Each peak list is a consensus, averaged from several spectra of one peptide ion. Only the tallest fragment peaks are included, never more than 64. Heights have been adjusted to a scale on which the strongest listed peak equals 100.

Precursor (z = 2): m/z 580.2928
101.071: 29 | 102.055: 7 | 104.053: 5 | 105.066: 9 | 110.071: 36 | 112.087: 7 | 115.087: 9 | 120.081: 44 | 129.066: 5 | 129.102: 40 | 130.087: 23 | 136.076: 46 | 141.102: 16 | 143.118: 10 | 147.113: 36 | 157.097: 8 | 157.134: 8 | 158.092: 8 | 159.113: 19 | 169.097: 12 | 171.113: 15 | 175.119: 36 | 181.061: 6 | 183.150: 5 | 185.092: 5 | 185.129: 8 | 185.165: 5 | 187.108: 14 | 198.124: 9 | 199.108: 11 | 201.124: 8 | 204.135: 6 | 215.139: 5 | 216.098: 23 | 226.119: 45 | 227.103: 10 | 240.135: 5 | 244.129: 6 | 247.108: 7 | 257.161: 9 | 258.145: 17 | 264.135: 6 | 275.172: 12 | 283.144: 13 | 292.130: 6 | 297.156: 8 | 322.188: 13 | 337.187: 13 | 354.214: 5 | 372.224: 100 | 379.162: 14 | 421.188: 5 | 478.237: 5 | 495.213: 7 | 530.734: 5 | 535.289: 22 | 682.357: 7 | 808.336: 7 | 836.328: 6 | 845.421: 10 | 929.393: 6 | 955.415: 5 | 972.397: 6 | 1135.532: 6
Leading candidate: VSQYFYPQK, 0.99
PTMs: none
Formula: C56H78N12O15
Matched intensity: 61%
Residues whose order the peaks leave open: V1-S2
Marked peaks: Imm-Q 101.07, Imm-F 120.08, y1-H2O 129.10, y1-NH3 130.09, Imm-Y 136.08, y1 147.11, a2 159.11, b2-H2O 169.10, b2 187.11, int PQ-CO 198.12, int SQ 216.10, int PQ 226.12, y2-H2O 257.16, y2-NH3 258.15, int QY-CO 264.14, y2 275.17, int QY 292.13, b3-H2O 297.16, y3-H2O 354.21, y3 372.22, int SQY 379.16, y4 535.29, y5 682.36, y6 845.42

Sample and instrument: Organism of origin: Escherichia coli. The method of fragmentation was HCD.